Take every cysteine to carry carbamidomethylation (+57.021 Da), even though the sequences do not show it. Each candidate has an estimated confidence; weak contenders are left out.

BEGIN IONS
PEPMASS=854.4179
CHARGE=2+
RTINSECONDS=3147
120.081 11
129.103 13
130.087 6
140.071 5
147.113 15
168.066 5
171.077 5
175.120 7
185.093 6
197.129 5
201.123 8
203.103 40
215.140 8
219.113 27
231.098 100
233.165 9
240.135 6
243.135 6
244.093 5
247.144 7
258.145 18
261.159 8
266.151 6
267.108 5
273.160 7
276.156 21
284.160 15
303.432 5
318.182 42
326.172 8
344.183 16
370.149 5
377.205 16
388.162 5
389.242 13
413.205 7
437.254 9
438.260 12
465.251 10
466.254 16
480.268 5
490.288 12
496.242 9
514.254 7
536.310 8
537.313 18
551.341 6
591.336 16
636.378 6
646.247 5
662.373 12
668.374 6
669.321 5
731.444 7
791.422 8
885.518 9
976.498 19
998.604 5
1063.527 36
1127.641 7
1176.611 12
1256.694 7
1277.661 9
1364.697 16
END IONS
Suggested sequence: TEISTLSGQEATLTEK (confidence 90%)
Mods: none
Matched intensity: 55%
Backbone bonds with an ion: 13 of 15
Protein match: Microtubule-associated protein (MAP2, A0ABI7YUH5)
Protein positions: 586-601
Taxon: Felis catus
Observed mass: 1706.821 Da
Labelled peaks:
m/z 231.098: b2
m/z 203.103: a2
m/z 1063.527: y10
m/z 276.156: y2
m/z 976.498: y9
m/z 258.145: y2-H2O
m/z 377.205: y3
m/z 1364.697: y13
m/z 344.183: b3
m/z 591.336: y5
m/z 147.113: y1
m/z 129.103: y1-H2O
m/z 662.373: y6
m/z 1176.611: y11
m/z 490.288: y4
m/z 1277.661: y12
m/z 201.123: internal IS
m/z 326.172: b3-H2O
m/z 791.422: y7
m/z 215.140: internal TL
m/z 413.205: b4-H2O
m/z 514.254: b5-H2O
m/z 130.087: y1-NH3
m/z 243.135: internal EI
m/z 197.129: internal TL-H2O

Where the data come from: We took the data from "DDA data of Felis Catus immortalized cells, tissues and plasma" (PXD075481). The biological source of the sample is Felis catus. Conditions of this sample: material: brain tissue; health: healthy. The protease used was trypsin. Spectra were acquired by HCD fragmentation; the instrument was Q Exactive HF.